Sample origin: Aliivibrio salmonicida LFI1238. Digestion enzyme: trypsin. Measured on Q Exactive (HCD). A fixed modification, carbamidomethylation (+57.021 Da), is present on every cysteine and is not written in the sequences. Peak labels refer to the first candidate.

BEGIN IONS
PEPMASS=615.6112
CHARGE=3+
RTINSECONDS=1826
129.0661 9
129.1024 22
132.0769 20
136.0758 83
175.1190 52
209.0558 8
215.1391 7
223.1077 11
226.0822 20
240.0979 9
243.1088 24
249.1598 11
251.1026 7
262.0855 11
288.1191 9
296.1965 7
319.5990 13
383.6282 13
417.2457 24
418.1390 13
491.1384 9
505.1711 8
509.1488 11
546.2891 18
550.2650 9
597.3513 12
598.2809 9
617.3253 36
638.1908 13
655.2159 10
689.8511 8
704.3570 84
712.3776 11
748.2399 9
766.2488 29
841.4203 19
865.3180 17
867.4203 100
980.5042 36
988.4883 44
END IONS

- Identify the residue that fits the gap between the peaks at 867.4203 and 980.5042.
  Gap: 113.0839 | Match: leucine or isoleucine (L/I) | Residue mass: 113.0841

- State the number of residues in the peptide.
  It has 15 residues.

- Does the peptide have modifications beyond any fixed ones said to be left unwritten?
  Modifications to report: none.

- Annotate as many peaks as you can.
  y(1) +R (175.1190); y(3) +LE (417.2457); y(4) +E (546.2891); y(5) +A (617.3253); y(6) +S (704.3570); y(7) +Y (867.4203); y(8) +L (980.5042); b(2) +CT (262.0855); b(4) +SC (509.1488); b(5) +E (638.1908); b(6) +Q (766.2488); b(7) +V (865.3180); b(4)-H2O (491.1384); b(6)-H2O (748.2399); internal YS-CO (223.1077); internal YS (251.1026); internal SAE (288.1191); internal CEQ (418.1390); internal SCEQ (505.1711); imm Y (136.0758)

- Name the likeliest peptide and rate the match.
  CTSCEQVLYSAELER, probability 0.99

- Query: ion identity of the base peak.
  The annotation at m/z 867.4203 is y(7), which stands for the last 7 residues (YSAELER), charge 1+.